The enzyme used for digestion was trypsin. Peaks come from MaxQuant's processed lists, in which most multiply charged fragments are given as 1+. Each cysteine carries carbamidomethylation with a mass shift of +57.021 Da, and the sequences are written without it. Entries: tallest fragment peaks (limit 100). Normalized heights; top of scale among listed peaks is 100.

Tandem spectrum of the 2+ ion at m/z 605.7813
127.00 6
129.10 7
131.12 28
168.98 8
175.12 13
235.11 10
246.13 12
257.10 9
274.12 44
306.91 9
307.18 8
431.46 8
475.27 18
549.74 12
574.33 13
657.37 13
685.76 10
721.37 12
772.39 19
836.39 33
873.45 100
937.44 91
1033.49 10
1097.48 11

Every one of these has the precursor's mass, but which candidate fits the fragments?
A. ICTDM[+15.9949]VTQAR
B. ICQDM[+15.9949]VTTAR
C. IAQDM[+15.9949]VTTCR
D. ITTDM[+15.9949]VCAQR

ICTDM[+15.9949]VTQAR, choice A. b and y ions matched to peaks: 8 for A, 4 for B, 2 for C and 2 for D.

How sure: 99%
Fragment matches: 175.12 is y1, 246.13 is a2, 274.12 is b2, 475.27 is y4, 574.33 is y5, 657.37 is y6-CH4SO, 721.37 is y6, 772.39 is y7-CH4SO, 836.39 is y7, 873.45 is y8-CH4SO, 937.44 is y8, 1097.48 is y9